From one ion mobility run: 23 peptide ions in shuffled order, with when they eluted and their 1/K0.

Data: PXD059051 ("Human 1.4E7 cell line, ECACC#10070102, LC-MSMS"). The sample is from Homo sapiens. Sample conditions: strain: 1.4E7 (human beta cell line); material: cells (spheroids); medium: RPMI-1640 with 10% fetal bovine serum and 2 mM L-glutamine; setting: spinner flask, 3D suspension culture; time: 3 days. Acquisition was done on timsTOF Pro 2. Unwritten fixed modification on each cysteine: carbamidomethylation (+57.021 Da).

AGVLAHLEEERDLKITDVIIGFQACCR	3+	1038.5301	38.7	1.118
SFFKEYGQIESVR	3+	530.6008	26.6	0.797
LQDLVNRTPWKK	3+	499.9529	18.1	0.760
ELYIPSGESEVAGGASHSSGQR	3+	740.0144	21.2	1.009
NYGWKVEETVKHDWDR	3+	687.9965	23.5	0.921
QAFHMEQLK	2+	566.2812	16.8	0.896
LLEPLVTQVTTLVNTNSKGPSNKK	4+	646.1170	36.8	0.896
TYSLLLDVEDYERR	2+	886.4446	36.3	1.153
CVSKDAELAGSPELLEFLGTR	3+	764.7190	39.7	1.045
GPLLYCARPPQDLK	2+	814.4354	23.6	1.068
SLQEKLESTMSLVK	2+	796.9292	32.9	1.078
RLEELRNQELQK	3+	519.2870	11.0	0.795
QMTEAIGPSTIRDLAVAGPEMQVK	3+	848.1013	35.8	1.049
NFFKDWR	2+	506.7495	25.0	0.824
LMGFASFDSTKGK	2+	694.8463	26.7	1.020
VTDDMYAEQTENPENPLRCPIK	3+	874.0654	25.5	0.972
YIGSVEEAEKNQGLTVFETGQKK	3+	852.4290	26.4	1.090
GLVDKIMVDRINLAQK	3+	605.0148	31.9	0.853
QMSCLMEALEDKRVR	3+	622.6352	29.8	0.848
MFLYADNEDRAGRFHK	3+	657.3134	18.2	0.898
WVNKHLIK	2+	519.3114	9.2	0.850
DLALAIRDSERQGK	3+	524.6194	19.8	0.785
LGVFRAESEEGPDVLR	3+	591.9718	26.7	0.791